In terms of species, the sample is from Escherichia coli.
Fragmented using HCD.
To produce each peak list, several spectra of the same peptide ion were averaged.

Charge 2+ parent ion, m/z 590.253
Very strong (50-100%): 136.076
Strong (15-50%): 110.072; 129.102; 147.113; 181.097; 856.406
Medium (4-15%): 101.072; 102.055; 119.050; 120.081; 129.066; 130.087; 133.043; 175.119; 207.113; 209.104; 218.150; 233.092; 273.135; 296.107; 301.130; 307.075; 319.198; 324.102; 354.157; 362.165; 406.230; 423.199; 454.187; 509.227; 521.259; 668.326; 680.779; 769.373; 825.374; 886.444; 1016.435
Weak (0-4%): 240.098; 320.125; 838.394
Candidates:
1) YC[Carbamidomethyl]STFDSTAK (secure, 99%)
Modifications: carbamidomethylation on C2
Molecular formula: C50H74N12O19S
Calculated monoisotopic mass: 1178.4914 Da
Explained intensity: 60%
Protein match: 3-oxo-tetronate kinase (otnK, Q46889)
Position in protein: 83-92
Organism: Escherichia coli
Stretches of unproven order: none
Interpreted peaks:
- 120.081: imm(F)
- 129.102: y1-18
- 130.087: y1-17
- 133.043: imm(C(cam))
- 136.076: imm(Y)
- 147.113: y1
- 218.150: y2
- 296.107: a2
- 319.198: y3
- 324.102: b2
- 406.230: y4
- 521.259: y5
- 668.326: y6
- 769.373: y7
- 838.394: y8-18
- 856.406: y8
- 1016.435: y9